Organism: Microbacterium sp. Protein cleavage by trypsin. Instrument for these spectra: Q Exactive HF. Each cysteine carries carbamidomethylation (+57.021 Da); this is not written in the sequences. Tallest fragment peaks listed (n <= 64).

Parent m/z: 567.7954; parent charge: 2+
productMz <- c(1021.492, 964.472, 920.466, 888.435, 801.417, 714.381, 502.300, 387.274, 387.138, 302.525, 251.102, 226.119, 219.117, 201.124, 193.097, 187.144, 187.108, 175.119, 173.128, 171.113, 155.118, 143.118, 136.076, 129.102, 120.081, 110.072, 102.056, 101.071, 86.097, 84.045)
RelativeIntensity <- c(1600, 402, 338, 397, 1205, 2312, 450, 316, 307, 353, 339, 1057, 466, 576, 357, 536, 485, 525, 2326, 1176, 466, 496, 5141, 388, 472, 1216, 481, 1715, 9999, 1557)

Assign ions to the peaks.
{"y1": 175.119, "y3": 387.274, "y4": 502.300, "y6": 714.381, "y7": 801.417, "y8": 964.472, "y9": 1021.492, "b2": 171.113, "a2": 143.118, "int(YS)": 251.102, "imm. L/I": 86.097, "imm. Y": 136.076}

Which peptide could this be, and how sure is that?
IGYSPDDVLR, probability 99%

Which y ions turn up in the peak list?
y1, y3, y4, y6, y7, y8 and y9.

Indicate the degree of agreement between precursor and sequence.
The mass error is +4.0 ppm, as the calculated m/z is 567.7931.

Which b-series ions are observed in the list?
b2.

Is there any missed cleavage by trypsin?
The peptide contains none.